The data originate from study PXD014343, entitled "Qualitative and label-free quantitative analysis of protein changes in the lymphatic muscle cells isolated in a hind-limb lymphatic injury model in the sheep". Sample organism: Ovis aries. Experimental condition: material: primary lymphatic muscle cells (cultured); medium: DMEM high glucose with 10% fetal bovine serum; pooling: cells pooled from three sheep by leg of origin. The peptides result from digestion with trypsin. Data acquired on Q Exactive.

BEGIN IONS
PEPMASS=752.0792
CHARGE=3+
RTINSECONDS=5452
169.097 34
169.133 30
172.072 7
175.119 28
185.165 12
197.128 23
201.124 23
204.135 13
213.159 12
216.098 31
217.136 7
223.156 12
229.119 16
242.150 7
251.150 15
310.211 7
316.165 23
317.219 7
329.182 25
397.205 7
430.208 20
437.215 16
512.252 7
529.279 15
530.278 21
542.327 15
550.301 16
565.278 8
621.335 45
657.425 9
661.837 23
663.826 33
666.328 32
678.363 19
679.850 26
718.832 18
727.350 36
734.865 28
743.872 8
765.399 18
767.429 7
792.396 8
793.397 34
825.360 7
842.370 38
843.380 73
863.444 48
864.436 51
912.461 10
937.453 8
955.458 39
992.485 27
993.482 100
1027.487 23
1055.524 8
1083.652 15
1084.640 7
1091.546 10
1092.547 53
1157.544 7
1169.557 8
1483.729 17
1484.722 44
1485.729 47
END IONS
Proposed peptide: SQLIVVEEGSEPSELIQVLGK (90%)
Formula: C99H168N24O35; Theoretical neutral mass: 2253.2104 Da; Matched intensity: 14%; Bonds covered: 7 of 20; Neutral mass: 2253.216 Da; Order not shown by the fragments: S1-Q2, I4-E11, P12-E14, I16-V18, G20-K21
Peak annotations: 204.135 y2; 216.098 b2; 317.219 y3; 329.182 b3; 542.327 y10²⁺; 657.425 y6; 1083.652 y10; 1484.722 b14; 1485.729 b14 isotope